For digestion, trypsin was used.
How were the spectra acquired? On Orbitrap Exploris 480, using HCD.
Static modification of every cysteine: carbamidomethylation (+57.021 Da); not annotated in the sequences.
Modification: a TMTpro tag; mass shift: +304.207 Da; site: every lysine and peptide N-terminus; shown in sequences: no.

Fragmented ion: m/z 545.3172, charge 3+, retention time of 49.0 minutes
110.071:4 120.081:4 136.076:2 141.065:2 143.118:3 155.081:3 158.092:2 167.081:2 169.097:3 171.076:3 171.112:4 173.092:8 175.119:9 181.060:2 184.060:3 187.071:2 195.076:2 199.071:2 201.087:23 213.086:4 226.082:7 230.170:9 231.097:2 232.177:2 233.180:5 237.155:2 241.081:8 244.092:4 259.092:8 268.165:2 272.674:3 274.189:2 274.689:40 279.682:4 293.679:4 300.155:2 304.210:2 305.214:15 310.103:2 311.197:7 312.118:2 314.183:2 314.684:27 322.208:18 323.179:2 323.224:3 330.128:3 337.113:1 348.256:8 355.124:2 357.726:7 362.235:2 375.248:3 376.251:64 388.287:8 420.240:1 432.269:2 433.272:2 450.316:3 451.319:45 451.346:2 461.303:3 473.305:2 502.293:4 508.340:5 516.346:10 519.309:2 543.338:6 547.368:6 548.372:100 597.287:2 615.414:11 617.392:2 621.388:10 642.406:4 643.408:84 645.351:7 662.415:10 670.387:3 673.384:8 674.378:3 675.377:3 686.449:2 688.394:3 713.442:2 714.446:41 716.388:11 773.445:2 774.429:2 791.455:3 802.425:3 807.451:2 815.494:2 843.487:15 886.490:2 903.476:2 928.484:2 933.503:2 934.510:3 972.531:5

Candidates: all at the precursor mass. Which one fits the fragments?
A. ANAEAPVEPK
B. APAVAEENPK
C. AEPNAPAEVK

APAVAEENPK, option B. Matched ions (b and y): 4 for A, 11 for B and 3 for C.

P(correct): 99%
Explained peaks:
mz,ion
143.118,internal AV-CO
169.097,internal PA
171.112,internal AV
173.092,internal AE-CO
201.087,internal AE
226.082,internal EN-H2O
231.097,internal EE-CO
241.081,internal EE-H2O
244.092,internal EN
259.092,internal EE
268.165,internal PAV
274.689,y2^2
300.155,internal VAE
305.214,intact tag
312.118,internal AEE-H2O
330.128,internal AEE
348.256,a1
376.251,b1
451.319,y1
473.305,b2
516.346,a3
548.372,y2
597.287,internal PAVAEE
615.414,a4
643.408,b4
662.415,y3
686.449,a5
714.446,b5
773.445,y4-H2O
774.429,y4-NH3
791.455,y4
815.494,a6
843.487,b6
903.476,y5-NH3
972.531,b7